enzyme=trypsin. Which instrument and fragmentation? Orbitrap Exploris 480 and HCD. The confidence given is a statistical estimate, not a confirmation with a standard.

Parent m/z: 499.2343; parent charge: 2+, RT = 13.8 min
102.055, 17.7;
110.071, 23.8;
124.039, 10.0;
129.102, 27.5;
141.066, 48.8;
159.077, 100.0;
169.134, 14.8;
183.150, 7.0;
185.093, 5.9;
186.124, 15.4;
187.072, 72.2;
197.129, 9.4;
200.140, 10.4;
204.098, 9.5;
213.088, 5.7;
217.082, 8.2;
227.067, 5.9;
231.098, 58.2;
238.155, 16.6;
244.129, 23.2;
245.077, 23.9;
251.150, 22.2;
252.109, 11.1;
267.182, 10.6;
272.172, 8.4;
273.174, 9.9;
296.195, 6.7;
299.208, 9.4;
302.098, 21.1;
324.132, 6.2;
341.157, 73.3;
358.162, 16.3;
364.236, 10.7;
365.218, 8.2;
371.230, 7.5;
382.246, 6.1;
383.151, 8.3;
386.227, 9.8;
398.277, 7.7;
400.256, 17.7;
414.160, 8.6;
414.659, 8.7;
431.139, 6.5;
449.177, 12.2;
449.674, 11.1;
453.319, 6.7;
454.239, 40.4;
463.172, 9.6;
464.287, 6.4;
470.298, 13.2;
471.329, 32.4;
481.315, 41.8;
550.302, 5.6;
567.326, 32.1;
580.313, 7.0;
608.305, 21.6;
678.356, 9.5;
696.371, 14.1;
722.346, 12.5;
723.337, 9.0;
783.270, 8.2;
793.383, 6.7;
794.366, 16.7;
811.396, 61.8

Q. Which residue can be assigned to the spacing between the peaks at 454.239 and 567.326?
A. Subtraction gives 113.087, which matches the residue mass of leucine or isoleucine (L/I) (113.084).

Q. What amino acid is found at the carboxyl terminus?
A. The residue is alanine (A).

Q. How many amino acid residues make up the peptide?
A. 9 residues long.

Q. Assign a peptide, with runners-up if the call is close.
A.
* GEDELLHNA	99%

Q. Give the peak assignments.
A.
mz,ion
102.055,immonium E
110.071,immonium H
159.077,a2
187.072,b2
204.098,y2
217.082,internal ED-CO
227.067,internal ED-H2O
245.077,internal ED
251.150,internal LH
252.109,internal HN
302.098,b3
324.132,y3-NH3
341.157,y3
358.162,internal DEL
364.236,internal LLH
431.139,b4
454.239,y4
550.302,y5-NH3
567.326,y5
678.356,y6-H2O
696.371,y6
793.383,y7-H2O
794.366,b7
811.396,y7

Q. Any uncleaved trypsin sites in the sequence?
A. None.

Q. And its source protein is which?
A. O-acetyl-ADP-ribose deacetylase (Regulator of RNase III), contains Macro domain (SAMN02745218_00430, A0A1M4U829, Desulfofundulus australicus), residues 97 to 105 (other genes whose proteins hold it: 1).